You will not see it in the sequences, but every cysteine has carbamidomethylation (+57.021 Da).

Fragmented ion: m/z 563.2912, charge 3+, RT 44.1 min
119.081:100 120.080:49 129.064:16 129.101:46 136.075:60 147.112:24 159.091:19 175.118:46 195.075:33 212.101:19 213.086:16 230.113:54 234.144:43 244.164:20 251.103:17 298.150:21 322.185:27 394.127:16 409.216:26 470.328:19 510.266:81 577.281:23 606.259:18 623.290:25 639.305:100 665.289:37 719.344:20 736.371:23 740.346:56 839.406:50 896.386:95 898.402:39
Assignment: DNGKHALIVYDDLSK
Match probability: 99%
Chemical formula: C74H118N20O25; Theoretical neutral mass: 1686.8577 Da; Cleavages seen: 7 of 14; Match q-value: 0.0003; Neutral mass: 1686.852 Da
Fragment annotation:
- 129.101: y1-H2O
- 136.075: imm. Y
- 147.112: y1
- 234.144: y2
- 322.185: int. HAL
- 577.281: y5
- 606.259: b6-NH3
- 623.290: b6
- 719.344: b7-NH3
- 736.371: b7
- 740.346: y6
- 839.406: y7

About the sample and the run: This one is from Nitrospira moscoviensis. Experimental condition: run type: fraction series; strain: M-1; genome: NZ_CP011801.1; material: cells; medium: NOB mineral salts medium with nitrite; setting: membrane bioreactor, steady state; extract: soluble protein fraction, high pH reversed-phase fractionated; fraction: high pH fraction 8. Proteolysis was carried out with trypsin. The instrument used was Q Exactive.